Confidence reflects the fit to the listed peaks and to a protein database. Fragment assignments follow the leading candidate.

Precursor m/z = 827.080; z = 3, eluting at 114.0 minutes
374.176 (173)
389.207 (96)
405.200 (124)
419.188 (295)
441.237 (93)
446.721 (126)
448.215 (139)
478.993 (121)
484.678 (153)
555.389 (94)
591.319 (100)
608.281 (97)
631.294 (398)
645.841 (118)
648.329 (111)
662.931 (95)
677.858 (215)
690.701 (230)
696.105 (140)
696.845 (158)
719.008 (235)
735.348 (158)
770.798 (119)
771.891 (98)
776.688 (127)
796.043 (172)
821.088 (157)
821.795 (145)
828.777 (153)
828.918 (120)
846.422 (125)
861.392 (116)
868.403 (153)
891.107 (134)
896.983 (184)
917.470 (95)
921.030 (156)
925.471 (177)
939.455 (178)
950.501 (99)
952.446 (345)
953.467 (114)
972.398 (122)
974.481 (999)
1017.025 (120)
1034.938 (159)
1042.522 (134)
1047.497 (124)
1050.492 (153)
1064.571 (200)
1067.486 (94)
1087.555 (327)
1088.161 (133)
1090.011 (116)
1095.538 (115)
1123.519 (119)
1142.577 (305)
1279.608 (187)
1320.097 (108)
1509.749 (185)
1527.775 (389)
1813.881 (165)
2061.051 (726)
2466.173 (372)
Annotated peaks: y3 at 405.20, b4 at 419.19, parent-H2O 3+ at 821.09, y7 at 846.42, y17 2+ at 925.47, b11 at 952.45, y8 at 974.48, y9 at 1087.56, b14 at 1279.61, y13 at 1527.78, y20 at 2061.05
Likeliest peptide: YSPAPGGPPGAPTELLQQLEAEEK [probable, 90%]
Theoretical neutral mass: 2478.2278 Da
Cleavages seen: 8 of 23
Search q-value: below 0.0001
From protein: Envoplakin (EVPL, Q92817)
Location: 360-383
Species: Homo sapiens

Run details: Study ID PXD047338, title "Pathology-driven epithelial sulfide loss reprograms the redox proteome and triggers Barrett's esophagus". Sample source (organism): Homo sapiens. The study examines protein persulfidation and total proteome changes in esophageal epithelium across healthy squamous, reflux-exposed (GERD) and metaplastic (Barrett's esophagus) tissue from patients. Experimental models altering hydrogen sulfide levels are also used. Conditions of this sample: material: esophageal biopsy. For digestion, trypsin was used. Instrument: timsTOF Pro 2.